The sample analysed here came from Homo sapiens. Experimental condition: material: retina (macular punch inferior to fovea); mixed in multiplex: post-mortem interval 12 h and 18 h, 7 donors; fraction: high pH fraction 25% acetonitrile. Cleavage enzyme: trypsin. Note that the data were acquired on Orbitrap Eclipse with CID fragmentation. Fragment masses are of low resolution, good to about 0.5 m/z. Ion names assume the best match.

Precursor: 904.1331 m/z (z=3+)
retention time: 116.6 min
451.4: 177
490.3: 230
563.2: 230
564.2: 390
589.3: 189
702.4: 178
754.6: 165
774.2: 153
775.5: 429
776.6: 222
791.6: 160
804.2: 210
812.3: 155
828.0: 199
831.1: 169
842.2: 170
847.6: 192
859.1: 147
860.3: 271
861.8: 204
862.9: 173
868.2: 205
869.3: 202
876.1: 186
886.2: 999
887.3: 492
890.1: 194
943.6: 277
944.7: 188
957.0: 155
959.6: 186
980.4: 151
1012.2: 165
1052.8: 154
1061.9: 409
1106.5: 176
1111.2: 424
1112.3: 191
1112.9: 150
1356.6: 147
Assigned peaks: 490.3: y4 | 589.3: y5 +V | 702.4: y6 +L | 943.6: y8 +LQ | 1356.6: y13 | 868.2: y16²⁺ +NC[Trioxidation]L | 775.5: b4 | 828.0: b13²⁺ | 1061.9: b17²⁺ | 1111.2: b18²⁺ +V | 859.1: y16-H2O²⁺ | 959.6: y18-H2O²⁺ or b6-NH3 | 776.6: b4 13C | 944.7: y8 13C
Suggested sequence: [TMTpro]-ELDLSNNC[Trioxidation]LGDAGILQLVESVR (very low)